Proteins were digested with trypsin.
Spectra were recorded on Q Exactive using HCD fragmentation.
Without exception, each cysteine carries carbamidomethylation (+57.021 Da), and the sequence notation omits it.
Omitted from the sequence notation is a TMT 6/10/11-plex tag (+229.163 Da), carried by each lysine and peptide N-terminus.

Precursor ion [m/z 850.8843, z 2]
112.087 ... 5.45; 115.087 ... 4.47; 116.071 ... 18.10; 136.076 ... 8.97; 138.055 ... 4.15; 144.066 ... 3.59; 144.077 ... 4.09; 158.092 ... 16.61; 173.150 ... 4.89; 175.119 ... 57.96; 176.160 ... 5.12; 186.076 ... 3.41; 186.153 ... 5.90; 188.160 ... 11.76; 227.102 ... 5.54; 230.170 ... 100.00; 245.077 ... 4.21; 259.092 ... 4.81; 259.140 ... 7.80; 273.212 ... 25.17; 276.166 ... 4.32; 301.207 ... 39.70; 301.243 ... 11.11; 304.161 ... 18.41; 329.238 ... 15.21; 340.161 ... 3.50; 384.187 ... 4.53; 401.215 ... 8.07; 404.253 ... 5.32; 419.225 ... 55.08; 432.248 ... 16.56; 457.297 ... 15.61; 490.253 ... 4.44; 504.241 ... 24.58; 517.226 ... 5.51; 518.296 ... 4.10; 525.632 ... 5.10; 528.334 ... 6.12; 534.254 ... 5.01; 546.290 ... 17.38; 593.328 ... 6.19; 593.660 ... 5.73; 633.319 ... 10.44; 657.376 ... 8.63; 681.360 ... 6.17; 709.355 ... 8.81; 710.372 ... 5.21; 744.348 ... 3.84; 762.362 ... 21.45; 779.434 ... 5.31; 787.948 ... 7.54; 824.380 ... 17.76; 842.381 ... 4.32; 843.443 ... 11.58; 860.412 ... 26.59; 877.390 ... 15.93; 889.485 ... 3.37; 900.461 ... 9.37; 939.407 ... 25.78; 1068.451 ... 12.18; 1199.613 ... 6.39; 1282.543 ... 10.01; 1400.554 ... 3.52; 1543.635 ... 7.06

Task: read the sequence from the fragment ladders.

Taking the precursor at m/z 850.8843 with its charge of 2+, we get a neutral mass of 1699.754 Da.

The y-ion series, read from the C-terminus, with a start of 19.018 (water plus a proton):
y1 175.119: +156.101 = R
y2 276.166: +101.047 = T
y3 419.225: +143.059 = E(+14.02)
y4 534.254: +115.029 = D
y5 633.319: +99.065 = V
y6 762.362: +129.043 = E
y7 877.390: +115.028 = D
y(n) 1400.554: +523.164 = a stretch of undetermined residues
Intact peptide (MH+) less the final y ion: 300.21 = A with the terminal +229.16

b fragments, read from the N-terminus, starting with one proton (1.007):
b1 301.207: +300.200 = A with the terminal +229.16
b2 432.248: +131.041 = M
b3 546.290: +114.042 = N
b4 709.355: +163.065 = Y
b5 824.380: +115.025 = D
b6 939.407: +115.027 = D
b7 1068.451: +129.044 = E
b9 1282.543: +214.092 = perhaps D + V (order unknown)
Delta mass, final b ion to full peptide (MH+ minus water): 400.21 = a stretch of undetermined residues

The match is the peptide AMNYDDEVDE[Methyl]TR. Its calculated mass is 1699.756 Da.

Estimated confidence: 0.90
Identified fragments:
- 175.119: y(1)
- 276.166: y(2)
- 419.225: y(3)
- 534.254: y(4)
- 633.319: y(5)
- 762.362: y(6)
- 877.390: y(7)
- 1400.554: y(11)
- 301.207: b(1)
- 432.248: b(2)
- 546.290: b(3)
- 709.355: b(4)
- 824.380: b(5)
- 939.407: b(6)
- 1068.451: b(7)
- 1282.543: b(9)
- 158.092: y(1)-NH3
- 259.140: y(2)-NH3
- 401.215: y(3)-H2O
- 517.226: y(4)-NH3
- 744.348: y(6)-H2O
- 273.212: a(1)
- 404.253: a(2)
- 518.296: a(3)
- 681.360: a(4)
- 245.077: internal DE
- 259.092: internal DE[Methyl]
- 112.087: Imm-R-NH3
- 136.076: Imm-Y
- 230.170: tag ion